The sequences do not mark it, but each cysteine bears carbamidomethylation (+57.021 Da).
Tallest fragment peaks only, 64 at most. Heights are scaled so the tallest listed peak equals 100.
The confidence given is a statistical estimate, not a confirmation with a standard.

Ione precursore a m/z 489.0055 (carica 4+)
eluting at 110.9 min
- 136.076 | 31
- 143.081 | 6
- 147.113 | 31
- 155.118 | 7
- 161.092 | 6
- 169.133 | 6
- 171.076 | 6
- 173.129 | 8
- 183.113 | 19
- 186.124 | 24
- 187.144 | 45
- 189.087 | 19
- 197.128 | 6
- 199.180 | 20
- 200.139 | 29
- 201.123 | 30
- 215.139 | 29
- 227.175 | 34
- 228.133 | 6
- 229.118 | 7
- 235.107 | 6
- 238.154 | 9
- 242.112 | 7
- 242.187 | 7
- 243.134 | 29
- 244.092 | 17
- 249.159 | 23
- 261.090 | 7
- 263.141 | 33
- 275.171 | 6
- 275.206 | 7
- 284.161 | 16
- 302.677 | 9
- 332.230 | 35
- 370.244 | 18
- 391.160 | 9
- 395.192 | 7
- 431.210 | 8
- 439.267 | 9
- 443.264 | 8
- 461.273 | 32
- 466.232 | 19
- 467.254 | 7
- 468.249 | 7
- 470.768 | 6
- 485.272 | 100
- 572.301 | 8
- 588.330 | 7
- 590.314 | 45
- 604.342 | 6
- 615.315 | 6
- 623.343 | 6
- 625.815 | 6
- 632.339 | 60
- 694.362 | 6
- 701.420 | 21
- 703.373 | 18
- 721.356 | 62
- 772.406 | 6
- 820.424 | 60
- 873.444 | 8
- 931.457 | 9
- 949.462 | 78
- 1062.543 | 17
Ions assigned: 147.113 y1, 161.092 int ST-CO, 171.076 int ST-H2O, 186.124 int GK, 187.144 int TI-CO, 189.087 int ST, 197.128 int TI-H2O, 201.123 int EV-CO, 215.139 int TI, 229.118 int EV, 242.187 b2, 243.134 int IE, 244.092 int QD, 261.090 int ME, 275.206 y2, 332.230 y3, 370.244 b3, 391.160 int QDF, 431.210 int STIE, 443.264 y4-H2O, 461.273 y4, 466.232 y8-H2O++, 467.254 b4-H2O, 468.249 b4-NH3, 485.272 b4, 572.301 y5-H2O, 590.314 y5, 604.342 a5, 615.315 b5-NH3, 625.815 y11++, 632.339 b5, 703.373 b6, 721.356 y6, 772.406 b7-H2O, 820.424 y7, 873.444 b8-H2O, 931.457 y8-H2O, 949.462 y8, 1062.543 y9
Candidate sequences:
1. KLQDFASTIEVMEEGKK (confidence 99%)
Calculated monoisotopic mass: 1951.9925 Da | Share of listed intensity explained: 73% | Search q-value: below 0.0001 | Source protein: Myosin-11 (Myh11, O08638) | Observed mass: 1951.993 Da

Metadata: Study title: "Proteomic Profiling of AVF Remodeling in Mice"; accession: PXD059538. The sample comes from Mus musculus. Recorded for this sample: material: inferior vena cava tissue; time: postoperative day 7. Enzyme used for proteolysis: trypsin. Tandem mass spectra were obtained on Q Exactive HF.